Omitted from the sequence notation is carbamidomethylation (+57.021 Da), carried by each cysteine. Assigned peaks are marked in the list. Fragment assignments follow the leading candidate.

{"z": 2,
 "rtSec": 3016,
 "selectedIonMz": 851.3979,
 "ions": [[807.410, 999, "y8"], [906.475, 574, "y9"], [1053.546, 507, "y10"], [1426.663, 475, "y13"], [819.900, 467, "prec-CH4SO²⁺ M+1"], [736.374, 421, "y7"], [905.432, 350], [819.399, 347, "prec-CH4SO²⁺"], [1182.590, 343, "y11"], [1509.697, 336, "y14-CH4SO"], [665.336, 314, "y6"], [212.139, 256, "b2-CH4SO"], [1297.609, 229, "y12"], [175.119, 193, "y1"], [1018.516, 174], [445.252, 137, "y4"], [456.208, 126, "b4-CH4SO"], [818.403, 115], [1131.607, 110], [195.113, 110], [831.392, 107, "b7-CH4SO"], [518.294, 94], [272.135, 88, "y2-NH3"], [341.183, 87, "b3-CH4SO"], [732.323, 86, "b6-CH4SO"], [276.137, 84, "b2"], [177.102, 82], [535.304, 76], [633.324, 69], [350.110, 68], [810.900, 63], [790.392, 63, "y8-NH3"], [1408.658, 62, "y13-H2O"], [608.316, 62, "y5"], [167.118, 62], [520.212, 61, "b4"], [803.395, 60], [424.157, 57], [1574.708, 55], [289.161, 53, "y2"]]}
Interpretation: KM(ox)EDEFVAAGYGVNR
Confidence: near certain
Close rivals: none in contention
Modifications: oxidation on M2; Molecular formula: C73H112N20O25S; Calculated mass: 1700.7828 Da; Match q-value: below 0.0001; From protein: ABC-type tungstate transport system, permease component (Rmet_0895, Q1LPZ5); Position in protein: 97-111; Observed mass: 1700.781 Da; Order not shown by the fragments: K1-M2, G12-V13

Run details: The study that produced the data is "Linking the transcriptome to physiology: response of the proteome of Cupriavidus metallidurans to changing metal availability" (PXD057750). Organism(s): Cupriavidus metallidurans CH34. The sample: medium: Tris-buffered mineral salt medium with sodium gluconate. Enzyme used for proteolysis: trypsin. Fragmentation: HCD; instrument: Orbitrap Exploris 480.